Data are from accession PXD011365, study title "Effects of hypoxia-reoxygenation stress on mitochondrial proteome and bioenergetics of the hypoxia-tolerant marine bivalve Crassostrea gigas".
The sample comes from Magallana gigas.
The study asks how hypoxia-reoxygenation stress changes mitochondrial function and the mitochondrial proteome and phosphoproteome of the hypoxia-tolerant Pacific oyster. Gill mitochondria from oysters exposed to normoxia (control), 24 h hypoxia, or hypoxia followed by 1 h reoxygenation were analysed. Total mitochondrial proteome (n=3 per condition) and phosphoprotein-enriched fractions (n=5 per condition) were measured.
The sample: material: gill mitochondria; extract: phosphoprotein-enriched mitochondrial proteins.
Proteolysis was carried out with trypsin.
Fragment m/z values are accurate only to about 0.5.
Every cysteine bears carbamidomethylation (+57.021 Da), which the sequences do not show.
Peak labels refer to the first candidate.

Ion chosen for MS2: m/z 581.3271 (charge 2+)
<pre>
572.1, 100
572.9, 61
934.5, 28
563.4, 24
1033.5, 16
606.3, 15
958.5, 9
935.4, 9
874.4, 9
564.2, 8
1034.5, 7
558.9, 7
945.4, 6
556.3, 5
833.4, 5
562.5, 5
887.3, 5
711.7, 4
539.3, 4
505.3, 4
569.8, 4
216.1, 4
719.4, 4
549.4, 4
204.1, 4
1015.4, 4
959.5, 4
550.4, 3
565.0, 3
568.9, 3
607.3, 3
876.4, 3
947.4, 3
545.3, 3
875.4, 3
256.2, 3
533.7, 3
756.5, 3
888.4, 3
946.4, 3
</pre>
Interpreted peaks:
y2 +GK: 204.1
y5 +ATE: 505.3
y6 +T: 606.3
y7 +I: 719.4
y8 +N: 833.4
y9 +T: 934.5
y10 +V: 1033.5
b5: 556.3
b9: 958.5
b5-NH3: 539.3
precursor-H2O^2: 572.1
y6+i: 607.3
y9+i: 935.4
b9+i: 959.5
y10+i: 1034.5
Possible sequences:
* KVTNITATEGK: near certain, 99%
Mods: none | Formula: C49H88N14O18 | Monoisotopic mass: 1160.6401 Da | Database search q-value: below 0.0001 | Residues whose order the peaks leave open: A7-E9, G10-K11